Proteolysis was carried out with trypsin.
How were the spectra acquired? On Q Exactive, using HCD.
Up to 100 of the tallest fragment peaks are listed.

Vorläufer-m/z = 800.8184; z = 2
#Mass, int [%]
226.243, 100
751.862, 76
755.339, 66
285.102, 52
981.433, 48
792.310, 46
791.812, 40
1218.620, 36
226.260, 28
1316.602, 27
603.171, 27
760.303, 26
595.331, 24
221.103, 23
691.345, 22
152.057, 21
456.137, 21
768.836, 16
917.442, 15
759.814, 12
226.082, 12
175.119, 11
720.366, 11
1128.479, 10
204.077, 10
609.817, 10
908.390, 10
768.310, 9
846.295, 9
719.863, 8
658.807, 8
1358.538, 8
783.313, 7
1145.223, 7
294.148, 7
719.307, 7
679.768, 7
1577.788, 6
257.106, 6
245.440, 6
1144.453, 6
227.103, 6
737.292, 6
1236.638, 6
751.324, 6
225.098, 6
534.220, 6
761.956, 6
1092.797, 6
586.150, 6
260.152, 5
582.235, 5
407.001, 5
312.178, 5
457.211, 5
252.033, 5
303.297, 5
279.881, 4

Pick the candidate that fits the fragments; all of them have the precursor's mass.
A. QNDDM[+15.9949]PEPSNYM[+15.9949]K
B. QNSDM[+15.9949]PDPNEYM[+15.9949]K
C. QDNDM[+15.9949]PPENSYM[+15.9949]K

QNDDM[+15.9949]PEPSNYM[+15.9949]K (A).

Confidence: confident
Matched peaks:
755.339,y6
981.433,y8
792.310,prec-NH3++
791.812,prec-H2O++
603.171,b5-NH3
691.345,y6-CH4SO
456.137,b4-NH3
917.442,y8-CH4SO
226.082,b2-NH3
1128.479,y9
846.295,b7
1358.538,y11
294.148,y2
679.768,y11++
225.098,b2-H2O
457.211,y3